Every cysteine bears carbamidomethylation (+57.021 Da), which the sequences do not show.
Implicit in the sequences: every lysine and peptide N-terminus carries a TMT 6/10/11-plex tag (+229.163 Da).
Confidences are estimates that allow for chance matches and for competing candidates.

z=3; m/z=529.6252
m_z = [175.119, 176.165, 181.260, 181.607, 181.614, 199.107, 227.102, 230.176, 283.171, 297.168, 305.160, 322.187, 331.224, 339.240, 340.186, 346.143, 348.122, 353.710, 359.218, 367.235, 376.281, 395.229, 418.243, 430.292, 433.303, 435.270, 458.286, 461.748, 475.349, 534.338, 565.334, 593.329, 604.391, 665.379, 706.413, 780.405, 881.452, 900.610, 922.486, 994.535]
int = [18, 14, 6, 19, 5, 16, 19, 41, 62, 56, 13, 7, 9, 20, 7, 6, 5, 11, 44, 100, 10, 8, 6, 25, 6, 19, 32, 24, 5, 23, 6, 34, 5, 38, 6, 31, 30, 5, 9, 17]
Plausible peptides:
  HPELTDMVIFR [very strong]
Modifications: only the fixed ones; Formula: C69[13C]4H116N17[15N]O19S; Calculated monoisotopic mass: 1585.8489 Da; Mass error: +3.0 ppm; Intensity explained: 65%; Source protein: Isocitrate dehydrogenase [NADP] (icd, P08200); Protein positions: 143-153
Interpreted peaks: {"175.119": "y1+ +R", "322.187": "y2+ +F", "435.270": "y3+ +I", "534.338": "y4+ +V", "665.379": "y5+ +M", "780.405": "y6+ +D", "881.452": "y7+ +T", "994.535": "y8+ +L", "367.235": "b1+ +H", "593.329": "b3+ +PE", "297.168": "b3++", "706.413": "b4+ +L", "353.710": "b4++", "922.486": "b6+ +TD", "461.748": "b6++", "305.160": "y2-NH3+", "418.243": "y3-NH3+", "395.229": "b5-H2O++", "339.240": "a1+", "565.334": "a3+", "199.107": "int. PE-CO", "227.102": "int. PE", "340.186": "int. PEL", "346.143": "int. DMV", "348.122": "int. TDM"}

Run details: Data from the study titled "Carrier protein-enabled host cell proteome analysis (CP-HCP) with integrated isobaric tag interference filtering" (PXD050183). The sample analysed here came from Escherichia coli. Experimental condition: strain: DH5-alpha; material: cell lysate digest; medium: LB broth. Proteolytic enzyme: trypsin. Instrument: Orbitrap Fusion, HCD.